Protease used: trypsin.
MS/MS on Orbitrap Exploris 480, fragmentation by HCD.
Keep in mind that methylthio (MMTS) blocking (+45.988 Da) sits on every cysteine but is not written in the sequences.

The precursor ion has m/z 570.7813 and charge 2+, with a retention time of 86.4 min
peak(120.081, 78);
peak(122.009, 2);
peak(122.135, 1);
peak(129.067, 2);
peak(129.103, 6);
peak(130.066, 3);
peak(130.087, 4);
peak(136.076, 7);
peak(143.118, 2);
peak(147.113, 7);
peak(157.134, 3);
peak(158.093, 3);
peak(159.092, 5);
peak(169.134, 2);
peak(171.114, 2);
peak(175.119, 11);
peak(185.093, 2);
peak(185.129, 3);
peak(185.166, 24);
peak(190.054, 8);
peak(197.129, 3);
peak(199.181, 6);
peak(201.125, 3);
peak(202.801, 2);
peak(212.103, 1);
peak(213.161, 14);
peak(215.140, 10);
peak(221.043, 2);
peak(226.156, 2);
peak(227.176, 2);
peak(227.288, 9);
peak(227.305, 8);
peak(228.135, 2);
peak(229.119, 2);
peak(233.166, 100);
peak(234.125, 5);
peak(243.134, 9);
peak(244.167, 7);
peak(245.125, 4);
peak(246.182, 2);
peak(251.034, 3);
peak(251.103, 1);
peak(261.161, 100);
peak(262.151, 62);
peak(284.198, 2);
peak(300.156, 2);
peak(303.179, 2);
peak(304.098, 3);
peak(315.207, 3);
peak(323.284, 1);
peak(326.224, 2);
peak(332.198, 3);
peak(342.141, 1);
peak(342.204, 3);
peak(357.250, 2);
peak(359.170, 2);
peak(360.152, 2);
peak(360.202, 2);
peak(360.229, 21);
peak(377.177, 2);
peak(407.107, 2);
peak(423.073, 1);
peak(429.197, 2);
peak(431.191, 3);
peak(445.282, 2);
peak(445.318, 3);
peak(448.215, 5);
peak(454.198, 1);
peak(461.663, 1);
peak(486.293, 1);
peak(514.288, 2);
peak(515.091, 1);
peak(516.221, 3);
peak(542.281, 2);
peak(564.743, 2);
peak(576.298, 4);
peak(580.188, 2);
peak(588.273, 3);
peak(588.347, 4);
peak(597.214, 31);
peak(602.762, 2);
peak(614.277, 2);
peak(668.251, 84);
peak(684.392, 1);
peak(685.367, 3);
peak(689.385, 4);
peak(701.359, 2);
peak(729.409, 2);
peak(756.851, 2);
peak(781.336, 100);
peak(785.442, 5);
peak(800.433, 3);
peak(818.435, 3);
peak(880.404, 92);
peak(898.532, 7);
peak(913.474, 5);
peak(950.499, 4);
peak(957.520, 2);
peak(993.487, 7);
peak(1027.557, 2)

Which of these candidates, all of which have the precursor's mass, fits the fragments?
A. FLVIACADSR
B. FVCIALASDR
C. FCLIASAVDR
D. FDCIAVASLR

Which one? A, FLVIACADSR. The matched b and y ions number 11 for A, 4 for B, 2 for C and 2 for D.

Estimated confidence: secure
Fragment annotation:
m/z 175.119: y1
m/z 262.151: y2
m/z 377.177: y3
m/z 448.215: y4
m/z 597.214: y5
m/z 668.251: y6
m/z 781.336: y7
m/z 880.404: y8
m/z 993.487: y9
m/z 261.161: b2
m/z 360.229: b3
m/z 158.093: y1-NH3
m/z 245.125: y2-NH3
m/z 359.170: y3-H2O
m/z 360.152: y3-NH3
m/z 431.191: y4-NH3
m/z 580.188: y5-NH3
m/z 233.166: a2
m/z 157.134: int IA-CO
m/z 185.129: int IA
m/z 185.166: int LV-CO
m/z 213.161: int LV
m/z 221.043: int AC
m/z 284.198: int VIA
m/z 407.107: int ACAD
m/z 120.081: imm. F